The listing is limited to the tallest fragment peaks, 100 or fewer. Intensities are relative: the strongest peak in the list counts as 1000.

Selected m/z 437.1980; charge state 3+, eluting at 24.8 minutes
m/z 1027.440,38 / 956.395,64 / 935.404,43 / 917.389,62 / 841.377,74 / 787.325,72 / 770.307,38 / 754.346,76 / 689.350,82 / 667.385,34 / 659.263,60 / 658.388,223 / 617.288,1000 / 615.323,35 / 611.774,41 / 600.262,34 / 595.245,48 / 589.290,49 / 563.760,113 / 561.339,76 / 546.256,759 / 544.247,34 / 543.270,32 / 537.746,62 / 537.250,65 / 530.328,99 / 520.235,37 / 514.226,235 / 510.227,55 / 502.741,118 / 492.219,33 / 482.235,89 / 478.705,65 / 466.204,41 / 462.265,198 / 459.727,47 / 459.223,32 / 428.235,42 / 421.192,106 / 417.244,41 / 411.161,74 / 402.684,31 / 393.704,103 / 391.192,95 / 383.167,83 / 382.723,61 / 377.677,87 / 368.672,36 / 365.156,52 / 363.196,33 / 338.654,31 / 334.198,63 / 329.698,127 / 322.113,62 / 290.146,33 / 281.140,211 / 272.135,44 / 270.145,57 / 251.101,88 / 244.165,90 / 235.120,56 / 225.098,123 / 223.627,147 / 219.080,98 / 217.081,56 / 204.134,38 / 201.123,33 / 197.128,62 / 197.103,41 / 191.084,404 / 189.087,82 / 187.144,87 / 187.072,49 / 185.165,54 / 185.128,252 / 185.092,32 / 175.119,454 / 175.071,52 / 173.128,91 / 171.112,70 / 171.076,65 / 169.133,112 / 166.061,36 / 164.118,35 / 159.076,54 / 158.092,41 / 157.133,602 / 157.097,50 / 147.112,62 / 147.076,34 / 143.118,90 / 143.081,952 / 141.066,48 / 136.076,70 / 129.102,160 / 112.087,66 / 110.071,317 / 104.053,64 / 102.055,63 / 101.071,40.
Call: SMSSLQDDRDR
Assignment confidence: 0.99
Chemical formula: C49H84N18O22S | Calculated mass: 1308.5728 Da | Precursor error: -0.5 ppm | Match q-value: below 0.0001 | Source protein: Golgin subfamily B member 1 (GOLGB1, Q14789) | Residues: 2193-2203 | Organism: Homo sapiens | Order not fixed by the main ion series: none
Fragment ions:
101.071: Imm-Q
104.053: Imm-M
112.087: Imm-R-17
158.092: y1-17
175.119: y1
191.084: a2
219.080: b2
223.627: y3(2+)
272.135: y2-18
281.140: y4(2+)
290.146: y2
338.654: y5(2+)
402.684: y6(2+)
428.235: y3-18
459.223: y7(2+)
502.741: y8(2+)
537.250: y9-18(2+)
537.746: y9-17(2+)
544.247: y4-17
546.256: y9(2+)
611.774: y10(2+)
787.325: y6-17

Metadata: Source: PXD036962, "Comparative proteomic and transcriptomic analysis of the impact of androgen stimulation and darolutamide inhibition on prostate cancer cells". Source organism: Homo sapiens. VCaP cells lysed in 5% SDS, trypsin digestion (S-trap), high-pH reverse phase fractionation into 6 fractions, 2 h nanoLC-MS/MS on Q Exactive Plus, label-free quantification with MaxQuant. Recorded for this sample: strain: VCaP; material: prostate cancer cell line. The peptides result from digestion with trypsin. The instrument in this experiment was Q Exactive Plus; ions were fragmented by HCD.